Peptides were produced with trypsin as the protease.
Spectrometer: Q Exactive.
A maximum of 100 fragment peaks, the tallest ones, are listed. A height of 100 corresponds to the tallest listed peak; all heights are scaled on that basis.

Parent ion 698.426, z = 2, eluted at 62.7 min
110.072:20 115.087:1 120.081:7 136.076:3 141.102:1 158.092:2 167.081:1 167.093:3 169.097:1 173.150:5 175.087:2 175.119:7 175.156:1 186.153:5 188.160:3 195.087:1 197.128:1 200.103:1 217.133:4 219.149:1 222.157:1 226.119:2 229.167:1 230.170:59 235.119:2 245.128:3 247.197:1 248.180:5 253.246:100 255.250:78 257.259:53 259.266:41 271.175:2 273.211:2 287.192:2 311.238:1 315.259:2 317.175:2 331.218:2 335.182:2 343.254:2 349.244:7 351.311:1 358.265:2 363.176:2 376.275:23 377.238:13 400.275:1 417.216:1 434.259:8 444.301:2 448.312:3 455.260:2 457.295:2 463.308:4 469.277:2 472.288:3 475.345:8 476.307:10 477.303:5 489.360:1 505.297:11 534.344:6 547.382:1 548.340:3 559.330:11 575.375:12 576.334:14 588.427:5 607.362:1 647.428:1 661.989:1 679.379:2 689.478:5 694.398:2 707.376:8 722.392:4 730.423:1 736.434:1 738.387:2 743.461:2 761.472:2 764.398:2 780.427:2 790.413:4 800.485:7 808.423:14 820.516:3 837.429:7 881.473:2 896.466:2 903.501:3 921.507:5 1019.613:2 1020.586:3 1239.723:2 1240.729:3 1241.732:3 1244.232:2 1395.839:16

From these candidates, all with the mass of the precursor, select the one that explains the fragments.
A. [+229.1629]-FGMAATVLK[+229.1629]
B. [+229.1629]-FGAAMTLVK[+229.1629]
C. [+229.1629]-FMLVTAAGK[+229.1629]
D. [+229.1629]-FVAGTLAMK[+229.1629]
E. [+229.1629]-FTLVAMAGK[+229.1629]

Result: B, [+229.1629]-FGAAMTLVK[+229.1629]. Totals of matched b and y ions: 10 for A, 13 for B, 5 for C, 5 for D and 5 for E.

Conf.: 0.99
What each peak is: 230.170 (cleaved tag), 376.275 (y1), 1395.839 (prec), 576.334 (b4), 808.423 (b6), 377.238 (b1), 505.297 (b3), 707.376 (b5), 434.259 (b2), 475.345 (y2), 120.081 (immonium F), 349.244 (a1), 477.303 (a3), 588.427 (y3), 689.478 (y4), 921.507 (b7), 790.413 (b6-H2O), 820.516 (y5), 548.340 (a4), 903.501 (b7-H2O), 780.427 (a6), 679.379 (a5), 358.265 (y1-H2O), 1019.613 (y8), 200.103 (int. GAA), 417.216 (int. AMTL)